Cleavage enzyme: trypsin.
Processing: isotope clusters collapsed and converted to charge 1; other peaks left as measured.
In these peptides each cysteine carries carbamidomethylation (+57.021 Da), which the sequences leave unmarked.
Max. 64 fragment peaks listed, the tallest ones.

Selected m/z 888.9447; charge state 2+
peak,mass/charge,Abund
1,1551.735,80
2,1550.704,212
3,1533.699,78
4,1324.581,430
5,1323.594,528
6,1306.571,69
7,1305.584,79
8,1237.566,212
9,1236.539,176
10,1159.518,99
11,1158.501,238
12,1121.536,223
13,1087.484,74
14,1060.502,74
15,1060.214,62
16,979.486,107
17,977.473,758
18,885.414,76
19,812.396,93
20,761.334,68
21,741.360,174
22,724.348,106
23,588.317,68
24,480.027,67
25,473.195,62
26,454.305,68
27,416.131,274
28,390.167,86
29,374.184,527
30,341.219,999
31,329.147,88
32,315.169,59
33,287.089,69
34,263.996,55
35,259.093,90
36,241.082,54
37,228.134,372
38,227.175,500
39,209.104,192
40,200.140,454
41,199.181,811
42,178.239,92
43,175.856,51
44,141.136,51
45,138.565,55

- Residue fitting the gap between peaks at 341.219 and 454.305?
  The separation is 113.086, consistent with leucine or isoleucine (L/I) at residue mass 113.084.

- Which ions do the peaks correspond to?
  199.181 a2, 200.140 internal IN-CO, 209.104 internal HA, 227.175 b2, 228.134 internal IN, 315.169 internal NLS, 341.219 b3, 374.184 y3, 390.167 internal PYE, 454.305 b4, 588.317 y5, 741.360 internal PYETLH, 977.473 y8, 1121.536 y10, 1236.539 y11, 1305.584 y12-H2O, 1323.594 y12, 1533.699 y14-NH3, 1550.704 y14

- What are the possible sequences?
  LINLSDGSPYETLHAF - 0.99

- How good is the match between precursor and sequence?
  With a calculated m/z of 888.9438, the error comes to +1.0 ppm.

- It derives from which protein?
  Dynein heavy chain, cytoplasmic (LOC118274050, A0A9R0EEP0, Spodoptera frugiperda), residues 136 to 151; number of other genes with the same peptide: 2.